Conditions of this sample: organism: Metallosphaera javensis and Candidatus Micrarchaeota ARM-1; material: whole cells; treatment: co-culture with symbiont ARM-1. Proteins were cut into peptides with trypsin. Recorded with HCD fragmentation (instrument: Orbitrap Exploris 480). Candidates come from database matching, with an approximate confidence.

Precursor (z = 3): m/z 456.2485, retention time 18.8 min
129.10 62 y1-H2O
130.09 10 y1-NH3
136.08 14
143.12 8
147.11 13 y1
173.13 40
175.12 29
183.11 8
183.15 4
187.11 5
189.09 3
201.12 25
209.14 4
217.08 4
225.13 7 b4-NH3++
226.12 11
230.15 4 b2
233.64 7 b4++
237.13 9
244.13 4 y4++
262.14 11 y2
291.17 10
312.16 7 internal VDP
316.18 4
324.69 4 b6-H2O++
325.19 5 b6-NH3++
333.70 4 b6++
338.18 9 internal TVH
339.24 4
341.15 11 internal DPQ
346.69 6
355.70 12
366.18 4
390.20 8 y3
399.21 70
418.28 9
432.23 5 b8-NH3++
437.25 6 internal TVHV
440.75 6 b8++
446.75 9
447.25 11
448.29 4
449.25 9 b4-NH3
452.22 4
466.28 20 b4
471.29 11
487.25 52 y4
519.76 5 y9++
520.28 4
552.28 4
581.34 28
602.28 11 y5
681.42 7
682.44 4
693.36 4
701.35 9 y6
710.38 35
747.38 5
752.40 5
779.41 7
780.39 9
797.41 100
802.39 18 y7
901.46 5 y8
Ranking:
1. KTVHVTVDPQDK (prob. 99%)
Theoretical neutral mass: 1365.7252 Da; Precursor mass error: -1.1 ppm; Bond coverage: 10 of 11; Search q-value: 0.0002; Order not fixed by the main ion series: K1-T2